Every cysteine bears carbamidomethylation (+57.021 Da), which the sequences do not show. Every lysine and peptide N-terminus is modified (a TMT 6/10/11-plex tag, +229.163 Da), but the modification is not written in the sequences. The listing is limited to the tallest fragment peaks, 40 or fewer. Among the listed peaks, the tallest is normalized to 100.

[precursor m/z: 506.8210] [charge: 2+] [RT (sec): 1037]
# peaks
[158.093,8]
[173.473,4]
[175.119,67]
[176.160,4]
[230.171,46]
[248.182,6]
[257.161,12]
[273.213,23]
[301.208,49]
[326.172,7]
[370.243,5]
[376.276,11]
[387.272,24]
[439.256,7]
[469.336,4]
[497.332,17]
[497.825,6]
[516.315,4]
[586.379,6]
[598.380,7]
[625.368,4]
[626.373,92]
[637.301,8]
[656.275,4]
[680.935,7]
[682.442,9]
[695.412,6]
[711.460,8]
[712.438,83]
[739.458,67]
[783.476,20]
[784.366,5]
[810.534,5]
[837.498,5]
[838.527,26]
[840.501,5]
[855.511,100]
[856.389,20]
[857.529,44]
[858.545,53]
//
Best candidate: APVELVR, 98%
Modified residues: only the fixed ones | Elemental formula: C43[13C]4H82N11[15N]O12 | Theoretical neutral mass: 1011.6280 Da | Share of listed intensity explained: 64% | Backbone bonds with an ion: 5 of 6 | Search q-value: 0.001
Matched peaks: 158.09 -> y_1-NH3, 175.12 -> y_1, 230.17 -> cleaved tag, 257.16 -> y_2-NH3, 273.21 -> a_1, 301.21 -> b_1, 326.17 -> int. PVE, 370.24 -> y_3-NH3, 387.27 -> y_3, 439.26 -> int. PVEL, 469.34 -> a_3, 497.33 -> b_3, 516.32 -> y_4, 598.38 -> a_4, 626.37 -> b_4, 695.41 -> y_6-NH3, 711.46 -> a_5, 712.44 -> y_6, 739.46 -> b_5, 810.53 -> a_6, 838.53 -> b_6

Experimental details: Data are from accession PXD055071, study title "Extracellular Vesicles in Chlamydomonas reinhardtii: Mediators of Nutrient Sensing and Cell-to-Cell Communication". Source organism: Chlamydomonas reinhardtii. Sample conditions: material: extracellular vesicles from culture medium. Digestion: trypsin. Fragmentation was carried out by HCD, with Orbitrap Fusion as the instrument.